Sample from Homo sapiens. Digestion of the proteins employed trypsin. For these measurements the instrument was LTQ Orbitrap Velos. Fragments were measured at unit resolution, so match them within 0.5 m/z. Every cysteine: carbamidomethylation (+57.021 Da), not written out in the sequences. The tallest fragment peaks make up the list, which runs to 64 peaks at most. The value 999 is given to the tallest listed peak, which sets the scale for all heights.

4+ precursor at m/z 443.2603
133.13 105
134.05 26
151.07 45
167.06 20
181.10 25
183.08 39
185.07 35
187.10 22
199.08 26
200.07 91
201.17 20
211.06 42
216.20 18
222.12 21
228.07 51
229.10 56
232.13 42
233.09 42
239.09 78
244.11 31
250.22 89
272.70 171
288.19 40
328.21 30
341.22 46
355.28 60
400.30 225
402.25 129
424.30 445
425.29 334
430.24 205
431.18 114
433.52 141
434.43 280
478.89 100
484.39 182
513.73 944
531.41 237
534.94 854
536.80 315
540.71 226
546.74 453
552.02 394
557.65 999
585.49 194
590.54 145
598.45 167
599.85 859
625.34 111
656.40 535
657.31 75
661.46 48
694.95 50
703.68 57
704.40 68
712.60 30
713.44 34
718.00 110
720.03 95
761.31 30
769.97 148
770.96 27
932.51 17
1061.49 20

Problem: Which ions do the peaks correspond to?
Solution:
* 151.07 = y1
* 222.12 = y3²⁺
* 288.19 = y4²⁺
* 704.40 = y5
* 402.25 = y6²⁺
* 932.51 = y7
* 1061.49 = y8
* 531.41 = y8²⁺
* 599.85 = y9²⁺
* 400.30 = y9³⁺
* 656.40 = y10²⁺
* 769.97 = y12²⁺
* 513.73 = y12³⁺
* 557.65 = y13³⁺
* 232.13 = b2
* 355.28 = b6²⁺
* 484.39 = b8²⁺
* 598.45 = b10²⁺
* 540.71 = b13³⁺
* 133.13 = y1-H2O
* 328.21 = b3-H2O

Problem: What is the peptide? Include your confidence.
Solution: VK[+4.0251]NIIHEEVEK[+4.0251]YEK[+4.0251]
Probability correct: 99%

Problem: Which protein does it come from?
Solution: Interferon-induced GTP-binding protein Mx2 (MX2, P20592), residues 472 to 485.

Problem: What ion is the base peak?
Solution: Assignment for m/z 557.65: y13³⁺, i.e. the last 13 residues (KNIIHEEVEKYEK), charge 3+.

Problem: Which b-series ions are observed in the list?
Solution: b2, b6, b8, b10 and b13.

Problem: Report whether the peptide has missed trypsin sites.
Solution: No site was missed.